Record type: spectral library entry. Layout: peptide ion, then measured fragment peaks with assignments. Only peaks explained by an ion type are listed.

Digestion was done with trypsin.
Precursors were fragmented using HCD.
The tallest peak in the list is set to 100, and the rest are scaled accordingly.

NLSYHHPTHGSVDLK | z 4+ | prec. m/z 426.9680
129.103 46 y1-H2O+
130.087 29 y1-NH3+
136.076 100 imm Y
147.113 47 y1+
200.140 38 a2+
228.135 6 b2+
242.187 8 y2-H2O+
260.197 68 y2+
359.157 6 internal GSVD
370.153 9 internal SYH-H2O
375.226 7 y3+
378.208 9 y7++
388.162 15 internal SYH
477.257 7 y9++
493.245 9 y13+++
525.223 8 internal SYHH
755.406 8 y7+
Match confidence: firm, 99%